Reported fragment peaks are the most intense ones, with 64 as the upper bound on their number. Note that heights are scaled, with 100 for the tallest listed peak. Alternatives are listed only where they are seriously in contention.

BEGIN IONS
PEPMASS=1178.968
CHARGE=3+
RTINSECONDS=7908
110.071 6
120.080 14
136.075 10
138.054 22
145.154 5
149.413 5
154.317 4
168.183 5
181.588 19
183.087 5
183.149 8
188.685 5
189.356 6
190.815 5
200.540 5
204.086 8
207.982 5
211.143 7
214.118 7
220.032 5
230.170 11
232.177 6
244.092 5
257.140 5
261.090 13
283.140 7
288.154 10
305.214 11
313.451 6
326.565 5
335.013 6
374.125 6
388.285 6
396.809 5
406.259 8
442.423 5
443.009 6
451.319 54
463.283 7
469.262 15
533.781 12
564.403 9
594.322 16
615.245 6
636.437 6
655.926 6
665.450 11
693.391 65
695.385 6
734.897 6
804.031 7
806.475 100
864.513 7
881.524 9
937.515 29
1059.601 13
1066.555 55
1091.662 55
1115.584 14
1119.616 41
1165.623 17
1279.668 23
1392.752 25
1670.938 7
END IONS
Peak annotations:
451.32  y1
564.40  y2
665.45  y3
881.52  y5
1091.66  y7
406.26  b1
463.28  b2
594.32  b3
693.39  b4
806.48  b5
937.52  b6
1066.56  b7
1165.62  b8
1279.67  b9
1392.75  b10
695.39  y10-NH3++
1119.62  y19-H2O++
183.15  int IP-CO
211.14  int IP
214.12  int VN
261.09  int ME
120.08  immonium F
305.21  cleaved tag
Best candidate: (+304.21)-TGMVLMEVNLLSGFSASSDSIPLSETLK(+304.21)
Match probability: 0.99
Formula: C143[13C]14H262N32[15N]4O50S2 | Monoisotopic mass: 3533.8858 Da | Matched intensity: 66% | Bond coverage: 15 of 27 | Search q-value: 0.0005 | Protein's organism: Mus musculus | Order not shown by the fragments: L11-I21, P22-L23, S24-E25

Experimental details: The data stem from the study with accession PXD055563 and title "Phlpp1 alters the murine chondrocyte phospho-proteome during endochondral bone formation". Sample origin: Mus musculus. Recorded for this sample: material: chondrocytes; extract: total protein (unenriched); fraction: 03. The protein sample was treated with trypsin for digestion. Instrument of acquisition: Orbitrap Fusion Lumos.